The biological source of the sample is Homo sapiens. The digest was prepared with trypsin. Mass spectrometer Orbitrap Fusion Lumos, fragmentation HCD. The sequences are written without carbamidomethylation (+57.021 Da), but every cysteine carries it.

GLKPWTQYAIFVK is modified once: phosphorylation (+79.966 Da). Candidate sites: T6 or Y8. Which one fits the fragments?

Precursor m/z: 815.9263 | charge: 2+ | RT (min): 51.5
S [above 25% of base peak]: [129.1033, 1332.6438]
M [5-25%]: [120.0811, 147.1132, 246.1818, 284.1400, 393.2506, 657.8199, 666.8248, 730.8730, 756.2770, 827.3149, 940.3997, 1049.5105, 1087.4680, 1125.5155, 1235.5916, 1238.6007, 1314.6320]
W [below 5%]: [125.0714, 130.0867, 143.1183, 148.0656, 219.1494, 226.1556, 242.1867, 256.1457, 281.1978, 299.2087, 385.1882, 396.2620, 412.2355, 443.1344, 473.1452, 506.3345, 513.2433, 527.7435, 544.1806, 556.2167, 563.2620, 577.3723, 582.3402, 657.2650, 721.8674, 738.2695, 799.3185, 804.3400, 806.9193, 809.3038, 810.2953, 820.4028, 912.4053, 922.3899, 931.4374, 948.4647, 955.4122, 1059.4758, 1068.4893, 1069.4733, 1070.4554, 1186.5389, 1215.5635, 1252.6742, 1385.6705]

Y8 accounts for y6 at 820.4028 and y7 at 948.4647, which T6 cannot do. The residue carrying it is Y8: GLKPWTQY(+79.97)AIFVK.

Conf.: 99%
Labelled peaks: 129.1033 y1-H2O | 1332.6438 y10 | 666.8248 y10++ | 1049.5105 y8 | 827.3149 int. PWTQY(+79.97)A | 147.1132 y1 | 393.2506 y3 | 246.1818 y2 | 120.0811 immonium F | 730.8730 y11++ | 657.8199 y10-H2O++ | 284.1400 int. PW | 1235.5916 y9 | 1238.6007 b10 | 756.2770 int. PWTQY(+79.97) | 1125.5155 b9 | 1314.6320 y10-H2O | 130.0867 y1-NH3 | 820.4028 y6 | 143.1183 a2 | 256.1457 int. PW-CO | 1385.6705 b11 | 544.1806 int. TQY(+79.97)A | 721.8674 y11-H2O++ | 931.4374 y7-NH3 | 396.2620 b4 | 948.4647 y7 | 527.7435 b8++ | 506.3345 y4 | 281.1978 b3-H2O | 513.2433 int. PWTQ | 577.3723 y5 | 582.3402 b5 | 385.1882 int. PWT | 299.2087 b3 | 242.1867 int. LK | 563.2620 b9++ | 473.1452 int. TQY(+79.97) | 806.9193 prec-H2O++ | 226.1556 int. KP | 556.2167 int. QY(+79.97)AI | 412.2355 int. KPW | 443.1344 int. QY(+79.97)A